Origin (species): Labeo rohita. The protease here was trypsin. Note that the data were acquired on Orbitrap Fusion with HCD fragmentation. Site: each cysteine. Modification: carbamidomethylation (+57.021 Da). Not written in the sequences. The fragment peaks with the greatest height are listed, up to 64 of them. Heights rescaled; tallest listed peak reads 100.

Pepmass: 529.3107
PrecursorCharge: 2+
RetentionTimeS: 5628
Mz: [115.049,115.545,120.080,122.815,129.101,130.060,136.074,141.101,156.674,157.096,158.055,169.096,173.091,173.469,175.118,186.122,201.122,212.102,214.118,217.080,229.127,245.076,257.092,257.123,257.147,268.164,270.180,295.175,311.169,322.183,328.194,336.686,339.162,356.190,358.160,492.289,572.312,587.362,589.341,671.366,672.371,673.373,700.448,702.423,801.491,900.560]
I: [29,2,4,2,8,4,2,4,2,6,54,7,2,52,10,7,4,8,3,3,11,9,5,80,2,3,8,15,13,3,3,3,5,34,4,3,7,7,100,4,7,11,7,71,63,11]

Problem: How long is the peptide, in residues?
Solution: Number of residues: 9.

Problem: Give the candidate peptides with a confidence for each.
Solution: [Carbamyl]-NVVLPAVFR, fairly high, 85%

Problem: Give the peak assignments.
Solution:
120.08: immonium F
130.06: a1
141.10: internal PA-CO
158.06: b1
169.10: internal PA
175.12: y1
229.13: a2
257.12: b2
268.16: internal PAV
295.18: y5 2+
322.18: y2
328.19: a3
339.16: b3-NH3
356.19: b3
492.29: y4
572.31: y5-NH3
589.34: y5
702.42: y6
801.49: y7
900.56: y8